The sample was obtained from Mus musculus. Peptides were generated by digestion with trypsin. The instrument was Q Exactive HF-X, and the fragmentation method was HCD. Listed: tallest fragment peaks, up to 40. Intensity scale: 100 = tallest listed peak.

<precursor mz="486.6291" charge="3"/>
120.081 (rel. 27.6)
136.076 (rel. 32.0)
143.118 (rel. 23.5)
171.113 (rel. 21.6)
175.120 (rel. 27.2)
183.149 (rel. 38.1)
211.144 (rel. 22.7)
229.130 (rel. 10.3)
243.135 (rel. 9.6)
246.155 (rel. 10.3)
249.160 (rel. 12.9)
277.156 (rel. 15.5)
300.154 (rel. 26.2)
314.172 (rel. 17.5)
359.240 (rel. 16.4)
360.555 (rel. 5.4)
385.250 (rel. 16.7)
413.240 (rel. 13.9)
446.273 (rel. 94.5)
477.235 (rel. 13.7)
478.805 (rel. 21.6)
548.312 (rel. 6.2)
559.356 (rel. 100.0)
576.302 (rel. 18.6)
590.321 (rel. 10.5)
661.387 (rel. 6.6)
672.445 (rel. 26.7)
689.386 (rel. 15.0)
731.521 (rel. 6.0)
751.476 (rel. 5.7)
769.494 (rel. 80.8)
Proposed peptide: VAELYLPLLSLAR (prob. 0.99)
Mods: none | Error: +0.1 ppm | Intensity explained: 90% | Protein match: Dedicator of cytokinesis protein 6 (Dock6, Q8VDR9) | Protein positions: 1194-1206 | Neutral mass: 1456.865 Da | Stretches of unproven order: V1-A2
Explained peaks:
Y immonium 136.08
a2 143.12
b2 171.11
y1 175.12
int LP-CO 183.15
int LP 211.14
y2-NH3 229.13
int EL 243.14
y2 246.16
int LY-CO 249.16
int LY 277.16
b3 300.15
int AEL 314.17
y3 359.24
y7 2+ 385.25
b4 413.24
y4 446.27
int AELY 477.24
a5 548.31
y5 559.36
b5 576.30
y6 672.45
b6 689.39
y7-H2O 751.48
y7 769.49